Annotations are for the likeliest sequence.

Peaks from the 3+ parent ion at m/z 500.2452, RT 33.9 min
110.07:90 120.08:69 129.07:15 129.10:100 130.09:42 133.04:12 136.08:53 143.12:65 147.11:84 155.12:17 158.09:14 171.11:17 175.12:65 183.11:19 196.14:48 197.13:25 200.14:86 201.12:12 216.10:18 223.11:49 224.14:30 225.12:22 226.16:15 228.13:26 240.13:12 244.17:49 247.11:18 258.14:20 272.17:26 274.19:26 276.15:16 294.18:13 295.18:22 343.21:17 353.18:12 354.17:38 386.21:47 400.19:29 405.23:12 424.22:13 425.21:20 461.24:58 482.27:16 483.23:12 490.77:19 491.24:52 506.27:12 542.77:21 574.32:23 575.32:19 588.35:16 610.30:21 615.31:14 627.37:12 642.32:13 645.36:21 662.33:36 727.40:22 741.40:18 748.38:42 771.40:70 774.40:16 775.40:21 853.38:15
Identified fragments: y1 at 175.12 | y8^2 at 542.77 | y10^2 at 642.32 | b2 at 216.10 | y1-17 at 158.09 | y3-64 at 405.23 | imm H at 110.07 | imm F at 120.08
ID: TNAQHLDHIM[+15.9949]FR (0.90)
Mods: oxidation on M10; Monoisotopic mass: 1497.7147 Da; Precursor error: -0.6 ppm; Matched intensity: 15%; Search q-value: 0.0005; From protein: Phosphoacetylglucosamine mutase (Pgm3, Q9CYR6); Protein positions: 30-41; Protein's organism: Mus musculus; Precursor neutral mass: 1497.714 Da

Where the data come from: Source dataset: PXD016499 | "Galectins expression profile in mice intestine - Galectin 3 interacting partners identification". Sample: Mus musculus. Conditions of this sample: strain: C57BL/6; material: jejunum enterocytes. Proteolysis: trypsin. Method used for fragmentation: HCD.